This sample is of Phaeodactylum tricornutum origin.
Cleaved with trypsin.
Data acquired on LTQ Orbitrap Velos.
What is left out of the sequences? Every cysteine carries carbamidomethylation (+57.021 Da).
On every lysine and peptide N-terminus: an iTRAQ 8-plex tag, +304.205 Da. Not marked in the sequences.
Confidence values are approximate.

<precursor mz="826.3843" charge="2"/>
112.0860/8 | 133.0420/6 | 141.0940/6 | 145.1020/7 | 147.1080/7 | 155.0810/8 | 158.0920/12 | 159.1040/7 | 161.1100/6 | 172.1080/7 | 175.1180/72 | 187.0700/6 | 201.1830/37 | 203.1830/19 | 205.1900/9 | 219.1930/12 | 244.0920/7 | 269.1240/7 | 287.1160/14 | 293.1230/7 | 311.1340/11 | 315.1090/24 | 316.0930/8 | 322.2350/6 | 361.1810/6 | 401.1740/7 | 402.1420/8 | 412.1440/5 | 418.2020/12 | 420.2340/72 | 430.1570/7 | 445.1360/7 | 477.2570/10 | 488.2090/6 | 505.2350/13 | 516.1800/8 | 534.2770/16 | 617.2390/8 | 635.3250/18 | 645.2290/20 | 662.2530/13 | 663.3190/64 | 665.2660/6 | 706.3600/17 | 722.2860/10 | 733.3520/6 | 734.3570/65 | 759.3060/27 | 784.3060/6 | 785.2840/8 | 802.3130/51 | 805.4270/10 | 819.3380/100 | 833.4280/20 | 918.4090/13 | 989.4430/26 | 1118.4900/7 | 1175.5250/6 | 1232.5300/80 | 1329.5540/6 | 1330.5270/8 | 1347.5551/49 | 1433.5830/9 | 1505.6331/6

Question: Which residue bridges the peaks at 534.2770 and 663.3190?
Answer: Gap of 129.0420 observed, consistent with residue mass 129.0426 for glutamate (E).

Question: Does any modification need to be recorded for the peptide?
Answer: No, there is none to report.

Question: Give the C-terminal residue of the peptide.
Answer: The residue is arginine (R).

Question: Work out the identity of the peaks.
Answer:
175.1180 y1 +R
361.1810 y3 +GE
418.2020 y4 +G
505.2350 y5 +S
665.2660 y6 +C
722.2860 y7 +G
819.3380 y8 +P
918.4090 y9 +V
989.4430 y10 +A
1118.4900 y11 +E
1232.5300 y13 +GG
420.2340 b1 +D
477.2570 b2 +G
534.2770 b3 +G
663.3190 b4 +E
734.3570 b5 +A
833.4280 b6 +V
158.0920 y1-NH3
401.1740 y4-NH3
488.2090 y5-NH3
802.3130 y8-NH3
635.3250 a4
706.3600 a5
805.4270 a6
155.0810 PG internal
187.0700 GE internal
244.0920 GGE internal
315.1090 PGC internal
402.1420 PGCS internal
112.0860 Imm-R-NH3
133.0420 Imm-C(cam)

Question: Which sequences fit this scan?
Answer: {"DGGEAVPGCSGGER": "99%"}